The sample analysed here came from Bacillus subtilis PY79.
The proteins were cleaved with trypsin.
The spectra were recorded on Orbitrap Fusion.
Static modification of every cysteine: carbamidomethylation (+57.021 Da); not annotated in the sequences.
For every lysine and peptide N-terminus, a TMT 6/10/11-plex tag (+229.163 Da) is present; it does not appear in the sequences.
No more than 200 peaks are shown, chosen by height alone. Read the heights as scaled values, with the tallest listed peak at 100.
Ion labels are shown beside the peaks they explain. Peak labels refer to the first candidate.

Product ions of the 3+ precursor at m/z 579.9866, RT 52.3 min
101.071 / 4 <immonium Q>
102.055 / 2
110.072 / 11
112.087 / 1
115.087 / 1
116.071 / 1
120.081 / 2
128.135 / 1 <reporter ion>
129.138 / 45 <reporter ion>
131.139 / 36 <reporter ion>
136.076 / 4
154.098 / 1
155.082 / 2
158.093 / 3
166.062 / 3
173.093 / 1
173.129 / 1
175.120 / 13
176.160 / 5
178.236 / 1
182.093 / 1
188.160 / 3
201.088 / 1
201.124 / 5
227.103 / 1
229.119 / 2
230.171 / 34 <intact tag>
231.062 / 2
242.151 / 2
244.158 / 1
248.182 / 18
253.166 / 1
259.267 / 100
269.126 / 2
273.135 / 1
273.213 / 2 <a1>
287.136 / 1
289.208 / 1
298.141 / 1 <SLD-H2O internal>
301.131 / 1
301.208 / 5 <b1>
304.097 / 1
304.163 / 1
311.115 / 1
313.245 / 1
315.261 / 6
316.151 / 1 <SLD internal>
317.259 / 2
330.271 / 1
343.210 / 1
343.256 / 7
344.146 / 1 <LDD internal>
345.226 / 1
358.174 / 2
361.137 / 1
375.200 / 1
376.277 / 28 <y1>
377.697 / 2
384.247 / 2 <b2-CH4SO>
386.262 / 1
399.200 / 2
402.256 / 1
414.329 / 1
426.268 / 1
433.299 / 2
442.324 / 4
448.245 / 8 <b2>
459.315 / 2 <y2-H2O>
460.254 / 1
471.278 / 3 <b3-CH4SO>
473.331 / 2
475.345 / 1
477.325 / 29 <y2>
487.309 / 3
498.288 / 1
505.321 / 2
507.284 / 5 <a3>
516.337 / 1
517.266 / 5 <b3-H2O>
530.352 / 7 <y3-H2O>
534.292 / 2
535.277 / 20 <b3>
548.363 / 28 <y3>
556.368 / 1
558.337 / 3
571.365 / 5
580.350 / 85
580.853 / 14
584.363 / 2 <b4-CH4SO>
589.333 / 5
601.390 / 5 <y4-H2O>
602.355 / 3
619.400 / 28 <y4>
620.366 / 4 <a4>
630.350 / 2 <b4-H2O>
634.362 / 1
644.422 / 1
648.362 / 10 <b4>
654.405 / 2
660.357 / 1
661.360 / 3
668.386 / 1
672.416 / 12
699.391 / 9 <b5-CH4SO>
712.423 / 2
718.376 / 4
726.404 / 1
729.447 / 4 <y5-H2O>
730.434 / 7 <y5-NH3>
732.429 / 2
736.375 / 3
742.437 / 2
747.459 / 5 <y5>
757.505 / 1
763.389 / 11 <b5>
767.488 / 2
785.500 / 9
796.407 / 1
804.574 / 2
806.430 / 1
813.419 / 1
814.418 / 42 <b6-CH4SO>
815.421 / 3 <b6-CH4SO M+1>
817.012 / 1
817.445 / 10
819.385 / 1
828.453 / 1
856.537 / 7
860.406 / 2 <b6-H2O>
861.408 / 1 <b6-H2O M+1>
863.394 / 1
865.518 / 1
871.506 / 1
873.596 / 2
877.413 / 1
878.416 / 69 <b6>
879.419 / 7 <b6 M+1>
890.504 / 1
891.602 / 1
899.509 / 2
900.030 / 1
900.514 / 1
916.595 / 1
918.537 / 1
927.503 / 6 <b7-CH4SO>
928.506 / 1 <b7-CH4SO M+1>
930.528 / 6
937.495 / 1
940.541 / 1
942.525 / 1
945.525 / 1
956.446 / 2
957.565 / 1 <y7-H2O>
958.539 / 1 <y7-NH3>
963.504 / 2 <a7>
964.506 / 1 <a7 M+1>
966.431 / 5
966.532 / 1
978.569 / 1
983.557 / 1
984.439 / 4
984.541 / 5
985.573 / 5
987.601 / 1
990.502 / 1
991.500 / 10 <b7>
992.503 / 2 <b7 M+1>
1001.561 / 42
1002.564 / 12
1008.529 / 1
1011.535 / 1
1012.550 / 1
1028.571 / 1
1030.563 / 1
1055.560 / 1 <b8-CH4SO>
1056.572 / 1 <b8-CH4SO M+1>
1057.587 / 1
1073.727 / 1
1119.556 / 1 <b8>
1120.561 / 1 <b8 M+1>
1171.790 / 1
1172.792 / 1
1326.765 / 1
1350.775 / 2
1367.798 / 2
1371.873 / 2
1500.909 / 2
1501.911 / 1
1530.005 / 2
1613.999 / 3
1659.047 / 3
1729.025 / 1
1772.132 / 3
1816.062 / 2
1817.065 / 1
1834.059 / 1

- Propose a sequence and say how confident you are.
  AM(+15.99)SLDDLQAATK [very high]
Looks chimeric with: LVETLAER [z=2] - y1 175.120, y2 304.163, y3 375.200, b2 442.324, b3 571.365, y5 589.333, b4 672.416, y6 718.376, b5 785.500, y7 817.445, b6 856.537